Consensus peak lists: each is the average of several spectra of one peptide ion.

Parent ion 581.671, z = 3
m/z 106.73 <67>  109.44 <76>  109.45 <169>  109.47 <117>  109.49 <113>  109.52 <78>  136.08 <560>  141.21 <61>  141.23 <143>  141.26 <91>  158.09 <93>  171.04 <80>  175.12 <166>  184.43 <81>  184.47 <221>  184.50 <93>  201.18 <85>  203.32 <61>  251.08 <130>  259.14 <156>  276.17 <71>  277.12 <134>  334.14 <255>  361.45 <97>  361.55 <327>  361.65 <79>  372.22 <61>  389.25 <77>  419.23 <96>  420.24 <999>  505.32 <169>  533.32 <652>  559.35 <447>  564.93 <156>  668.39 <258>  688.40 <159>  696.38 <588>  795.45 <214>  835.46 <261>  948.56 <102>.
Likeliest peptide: (+304.21)-DLYVIFEGLITR - 0.99
Modified residues: an iTRAQ 8-plex tag on the N-terminus | Molecular formula: C75[13C]7H131N18[15N]O22 | Calculated monoisotopic mass: 1741.9921 Da | Matched intensity: 69% | Bonds covered: 10 of 11 | Source protein: Uncharacterized protein At4g15545 (At4g15545, Q93W28) | Order not shown by the fragments: G8-L9
Fragment ions: 136.08: imm. Y; 158.09: y1-NH3; 175.12: y1; 259.14: y2-NH3; 276.17: y2; 277.12: int FE; 334.14: int FEG; 372.22: y3-NH3; 389.25: y3; 420.24: b1; 505.32: a2; 533.32: b2; 559.35: y5; 668.39: a3; 688.40: y6; 696.38: b3; 795.45: b4; 835.46: y7; 948.56: y8

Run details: This sample is of Arabidopsis thaliana origin. Spectra were acquired by HCD fragmentation.